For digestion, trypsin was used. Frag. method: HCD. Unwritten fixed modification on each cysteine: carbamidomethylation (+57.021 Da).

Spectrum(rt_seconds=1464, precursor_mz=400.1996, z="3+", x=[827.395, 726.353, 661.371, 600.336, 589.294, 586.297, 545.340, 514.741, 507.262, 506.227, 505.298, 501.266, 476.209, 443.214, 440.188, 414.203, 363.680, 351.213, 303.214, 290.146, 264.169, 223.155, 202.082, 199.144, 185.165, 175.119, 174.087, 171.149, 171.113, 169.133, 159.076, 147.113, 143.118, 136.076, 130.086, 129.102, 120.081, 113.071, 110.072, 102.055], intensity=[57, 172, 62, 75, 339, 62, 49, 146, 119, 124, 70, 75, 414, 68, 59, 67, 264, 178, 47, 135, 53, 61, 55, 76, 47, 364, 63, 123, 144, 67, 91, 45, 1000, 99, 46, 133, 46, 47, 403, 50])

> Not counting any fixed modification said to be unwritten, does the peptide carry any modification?
No, nothing to report.

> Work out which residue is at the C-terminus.
R = arginine.

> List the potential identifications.
GLNSTHIGEDR
Match probability: 0.99

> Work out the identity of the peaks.
102.055 -> imm(E), 110.072 -> imm(H), 143.118 -> a2, 171.113 -> b2, 174.087 -> int NS-CO, 175.119 -> y1, 202.082 -> int NS, 290.146 -> y2, 363.680 -> y6++, 414.203 -> y7++, 440.188 -> int NSTH, 476.209 -> y4, 506.227 -> y9-NH3++, 514.741 -> y9++, 589.294 -> y5, 726.353 -> y6, 827.395 -> y7